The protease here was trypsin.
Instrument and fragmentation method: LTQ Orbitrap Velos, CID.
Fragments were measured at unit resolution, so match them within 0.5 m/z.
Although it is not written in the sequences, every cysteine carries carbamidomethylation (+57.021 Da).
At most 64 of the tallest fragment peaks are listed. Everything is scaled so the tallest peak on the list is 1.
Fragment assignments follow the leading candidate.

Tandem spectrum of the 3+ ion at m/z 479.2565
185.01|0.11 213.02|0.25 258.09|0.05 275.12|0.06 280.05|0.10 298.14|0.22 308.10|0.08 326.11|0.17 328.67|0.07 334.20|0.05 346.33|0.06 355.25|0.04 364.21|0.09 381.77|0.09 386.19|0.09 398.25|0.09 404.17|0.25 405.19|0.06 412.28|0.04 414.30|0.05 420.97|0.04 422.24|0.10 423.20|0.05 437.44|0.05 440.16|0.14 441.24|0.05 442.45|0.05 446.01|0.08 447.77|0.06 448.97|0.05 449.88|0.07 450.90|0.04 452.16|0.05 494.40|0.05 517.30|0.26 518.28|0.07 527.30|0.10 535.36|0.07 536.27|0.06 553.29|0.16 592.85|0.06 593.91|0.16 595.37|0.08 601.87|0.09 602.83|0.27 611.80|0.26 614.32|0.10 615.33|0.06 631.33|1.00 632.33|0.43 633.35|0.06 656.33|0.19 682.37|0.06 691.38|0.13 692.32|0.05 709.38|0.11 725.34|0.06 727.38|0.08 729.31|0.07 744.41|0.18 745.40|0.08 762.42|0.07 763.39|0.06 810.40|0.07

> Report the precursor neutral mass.
In daltons, 1434.748, from (m/z − 1.00728) × 3.

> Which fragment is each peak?
631.33 (y11-H2O^2) | 298.14 (y5^2) | 656.33 (b5) | 709.38 (y6) | 527.30 (b4) | 364.21 (b6^2) | 601.87 (b10^2) | 398.25 (b3) | 595.37 (y5) | 727.38 (b6) | 494.40 (y4)

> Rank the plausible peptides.
1) RIQEEANTFISK (confidence 0.99)

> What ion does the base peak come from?
The ion at m/z 631.33 is y11-H2O^2, corresponding to the last 11 residues (IQEEANTFISK), charge 2+ after loss of water.